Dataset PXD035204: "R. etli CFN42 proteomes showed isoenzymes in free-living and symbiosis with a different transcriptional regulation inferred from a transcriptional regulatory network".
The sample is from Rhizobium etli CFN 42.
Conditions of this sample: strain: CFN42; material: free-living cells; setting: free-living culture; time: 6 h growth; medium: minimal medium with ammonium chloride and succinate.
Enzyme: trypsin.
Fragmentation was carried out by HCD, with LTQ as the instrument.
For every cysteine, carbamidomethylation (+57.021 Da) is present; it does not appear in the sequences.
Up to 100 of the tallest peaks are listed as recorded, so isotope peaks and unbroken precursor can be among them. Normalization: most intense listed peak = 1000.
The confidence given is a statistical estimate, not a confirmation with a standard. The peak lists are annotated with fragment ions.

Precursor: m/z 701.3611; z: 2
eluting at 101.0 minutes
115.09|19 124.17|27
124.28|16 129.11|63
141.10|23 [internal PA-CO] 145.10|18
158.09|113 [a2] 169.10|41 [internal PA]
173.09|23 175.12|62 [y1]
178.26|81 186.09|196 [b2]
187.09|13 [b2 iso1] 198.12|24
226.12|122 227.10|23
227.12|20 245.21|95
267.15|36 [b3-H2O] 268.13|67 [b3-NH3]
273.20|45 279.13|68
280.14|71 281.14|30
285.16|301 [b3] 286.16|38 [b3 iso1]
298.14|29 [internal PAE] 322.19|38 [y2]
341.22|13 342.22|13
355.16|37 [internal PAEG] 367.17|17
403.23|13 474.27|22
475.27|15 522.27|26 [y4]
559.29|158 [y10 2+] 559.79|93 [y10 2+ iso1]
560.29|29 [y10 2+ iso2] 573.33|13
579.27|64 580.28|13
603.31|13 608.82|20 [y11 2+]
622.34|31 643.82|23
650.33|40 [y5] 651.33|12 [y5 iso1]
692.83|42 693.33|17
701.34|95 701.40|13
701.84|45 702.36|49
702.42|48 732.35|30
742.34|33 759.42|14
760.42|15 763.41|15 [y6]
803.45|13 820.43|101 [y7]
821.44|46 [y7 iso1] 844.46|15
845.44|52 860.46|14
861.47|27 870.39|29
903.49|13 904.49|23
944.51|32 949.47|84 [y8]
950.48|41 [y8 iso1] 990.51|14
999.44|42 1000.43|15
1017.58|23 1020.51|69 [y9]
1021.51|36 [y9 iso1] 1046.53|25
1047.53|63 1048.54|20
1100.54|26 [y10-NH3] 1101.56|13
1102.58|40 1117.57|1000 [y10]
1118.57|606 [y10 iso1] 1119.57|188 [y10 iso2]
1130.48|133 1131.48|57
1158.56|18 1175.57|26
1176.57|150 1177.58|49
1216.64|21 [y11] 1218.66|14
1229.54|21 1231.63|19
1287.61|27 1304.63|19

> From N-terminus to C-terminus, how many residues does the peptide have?
It has 13 residues.

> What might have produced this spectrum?
NAVPAEGLQAEFR
Est. probability: 99%

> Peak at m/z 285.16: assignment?
That's b3 at m/z 285.16, in other words the first 3 residues (NAV), charge 1+.

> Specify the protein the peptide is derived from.
Glutamate--cysteine ligase (gsh, Q2KC22), residues 371 to 383.

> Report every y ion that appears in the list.
y1, y2, y4, y5, y6, y7, y8, y9, y10 and y11.